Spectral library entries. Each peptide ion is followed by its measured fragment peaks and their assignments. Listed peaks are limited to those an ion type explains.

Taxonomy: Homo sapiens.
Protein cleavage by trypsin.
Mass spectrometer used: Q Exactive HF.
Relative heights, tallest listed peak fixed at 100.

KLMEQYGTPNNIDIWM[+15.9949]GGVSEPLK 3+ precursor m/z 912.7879
211.14	8	PL internal
212.10	20	PN internal
242.19	11	b2
260.20	8	y2
326.14	31	PNN internal
334.12	10	WM[+15.9949] internal
357.25	75	y3
439.23	15	PNNI internal
468.28	9	y4-H2O
486.29	12	y4
554.26	41	PNNID internal
560.28	9	y10 2+
573.33	31	y5
630.32	16	b5
638.81	10	b11 2+
667.34	9	PNNIDI internal
695.34	10	b12 2+
729.42	15	y7
744.35	8	b13-NH3 2+
775.37	8	b6-H2O
786.44	100	y8
793.39	22	b6
850.42	11	b7
869.47	27	y9-CH4SO
933.46	72	y9
951.46	83	b8
1055.55	39	y10-CH4SO
1119.55	69	y10
1162.54	18	b10
1168.64	9	y11-CH4SO
1232.63	15	y11
1276.60	23	b11
1283.67	32	y12-CH4SO
1347.66	52	y12
1504.72	21	b13
1617.81	10	b14
1670.79	10	y15-H2O
Conf.: secure, 99%

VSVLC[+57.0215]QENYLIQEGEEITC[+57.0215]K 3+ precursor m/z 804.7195
185.16	8	VL-CO internal
187.07	14	EG internal
187.11	15	b2
213.16	7	VL internal
230.11	7	QE-CO internal
242.15	21	IQ internal
258.11	19	QE internal
262.09	7	TC[+57.0215] internal
268.16	35	b3-H2O
286.17	13	b3
289.10	8	C[+57.0215]Q internal
298.10	11	EGE-H2O internal
307.14	36	y2
316.11	7	EGE internal
371.19	8	IQE internal
399.26	6	b4
408.19	66	y3
521.27	25	y4
532.18	11	C[+57.0215]QEN internal
538.24	10	y9-H2O 2+
547.25	9	y9 2+
650.32	19	y5
779.35	18	y6
818.38	10	y7-H2O
836.38	80	y7
930.42	20	b8
947.42	18	y8-H2O
965.42	52	y8
1075.47	14	b9-H2O
1076.46	75	b9-NH3
1093.49	100	b9
1188.57	8	b10-H2O
1189.56	12	b10-NH3
1206.57	45	b10
1319.65	11	b11
Conf.: secure, 99%